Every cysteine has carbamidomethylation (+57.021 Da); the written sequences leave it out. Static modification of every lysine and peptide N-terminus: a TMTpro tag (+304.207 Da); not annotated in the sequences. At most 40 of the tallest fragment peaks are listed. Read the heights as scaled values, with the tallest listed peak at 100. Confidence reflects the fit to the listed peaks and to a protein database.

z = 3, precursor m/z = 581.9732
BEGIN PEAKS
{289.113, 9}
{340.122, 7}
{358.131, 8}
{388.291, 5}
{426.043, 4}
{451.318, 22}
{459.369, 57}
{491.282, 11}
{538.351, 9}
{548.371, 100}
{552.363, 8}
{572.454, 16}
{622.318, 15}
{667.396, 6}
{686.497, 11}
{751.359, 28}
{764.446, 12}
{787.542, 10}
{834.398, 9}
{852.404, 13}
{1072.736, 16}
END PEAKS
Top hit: GEMETESQPK (near certain)
Modified residues: only the fixed ones; Theoretical neutral mass: 1742.9006 Da; Precursor mass error: -1.6 ppm; Share of listed intensity explained: 53%; From protein: PABIR family member 2 (PABIR2, Q7Z309); Position in protein: 168-177; Taxon: Homo sapiens; Neutral mass: 1742.898 Da; Residues the ladder does not order: G1-E2, E6-Q8
Assigned peaks: 451.318 = y1+; 548.371 = y2+; 491.282 = b2+; 622.318 = b3+; 751.359 = b4+; 852.404 = b5+; 834.398 = b5-H2O+

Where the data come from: Source species: Homo sapiens. Sample conditions: run type: fraction series; extract: whole proteome (no phospho-enrichment); tmt channels: vehicle (DMSO) or ALK inhibitor (AL1), monoculture or coculture with fibroblasts, 4 replicates each; fraction: 06. The proteins underwent trypsin digestion. The spectra were recorded on Q Exactive.